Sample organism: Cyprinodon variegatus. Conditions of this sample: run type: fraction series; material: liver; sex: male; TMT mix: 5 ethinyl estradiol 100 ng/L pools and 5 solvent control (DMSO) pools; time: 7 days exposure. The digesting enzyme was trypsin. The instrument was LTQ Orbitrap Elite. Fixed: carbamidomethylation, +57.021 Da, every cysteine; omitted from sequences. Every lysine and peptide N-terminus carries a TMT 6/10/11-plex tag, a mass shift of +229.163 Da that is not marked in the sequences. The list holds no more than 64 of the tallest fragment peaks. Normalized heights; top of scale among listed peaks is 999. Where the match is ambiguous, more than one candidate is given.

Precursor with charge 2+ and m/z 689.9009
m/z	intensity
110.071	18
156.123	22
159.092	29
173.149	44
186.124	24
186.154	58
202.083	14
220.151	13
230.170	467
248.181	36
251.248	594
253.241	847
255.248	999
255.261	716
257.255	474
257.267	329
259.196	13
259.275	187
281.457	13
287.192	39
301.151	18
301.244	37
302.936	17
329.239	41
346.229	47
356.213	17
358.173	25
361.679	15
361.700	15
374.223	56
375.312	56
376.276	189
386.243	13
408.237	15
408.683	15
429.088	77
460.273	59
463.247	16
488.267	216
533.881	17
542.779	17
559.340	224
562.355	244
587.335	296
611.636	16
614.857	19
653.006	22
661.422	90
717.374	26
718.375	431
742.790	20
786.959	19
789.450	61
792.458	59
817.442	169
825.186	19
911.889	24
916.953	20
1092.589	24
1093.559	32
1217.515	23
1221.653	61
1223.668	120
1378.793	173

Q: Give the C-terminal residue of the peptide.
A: It is lysine (K).

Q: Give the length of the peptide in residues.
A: 8 amino acid residues.

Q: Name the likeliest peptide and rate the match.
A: {"GSNVMVWK": "99%"}

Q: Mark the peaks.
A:
376.276,y1
562.355,y2
661.422,y3
792.458,y4
287.192,b1
374.223,b2
488.267,b3
587.335,b4
718.375,b5
817.442,b6
356.213,b2-18
259.196,a1
346.229,a2
460.273,a3
559.340,a4
789.450,a6
1378.793,parent
301.151,internal SNV
159.092,Imm-W
230.170,intact tag

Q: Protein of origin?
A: Villin-like (A0A3Q2DU36), residues 293 to 300; it is shared, with other genes numbering 1.

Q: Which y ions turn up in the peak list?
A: y1, y2, y3 and y4.

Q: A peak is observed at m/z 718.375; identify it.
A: The peak at m/z 718.375 is assigned to b5, which represents the first 5 residues (GSNVM), charge 1+.